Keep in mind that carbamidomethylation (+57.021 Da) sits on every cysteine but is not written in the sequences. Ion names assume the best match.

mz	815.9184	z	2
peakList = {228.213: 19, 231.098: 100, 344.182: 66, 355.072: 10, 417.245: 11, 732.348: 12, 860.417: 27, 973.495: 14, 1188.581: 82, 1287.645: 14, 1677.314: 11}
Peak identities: 417.245 is y3; 732.348 is y6; 860.417 is y7; 973.495 is y8; 1188.581 is y10; 1287.645 is y11; 231.098 is b2; 344.182 is b3
Sequence: TELVSQLQEGEIRE
P(correct): 0.99
Alternatives: none found
Modified residues: none
Chemical formula: C68H115N19O27
Calculated mass: 1629.8210 Da
Precursor mass error: +0.8 ppm
Matched intensity: 89%
From protein: 30S ribosomal protein S1 (CCNA_03702, A0A0H3CCW5)
Location: 193-206
Organism: Caulobacter vibrioides
Cleavage: one end was not made by the enzyme

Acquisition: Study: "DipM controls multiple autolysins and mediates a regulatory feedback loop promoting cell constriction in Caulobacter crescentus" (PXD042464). The sample was taken from Caulobacter vibrioides. Sample conditions: strain: NA1000 derivative; material: cells; extract: anti-FLAG co-immunoprecipitation after formaldehyde crosslinking. Digestion enzyme: trypsin. The spectra come from Q Exactive Plus, and fragmentation was by HCD.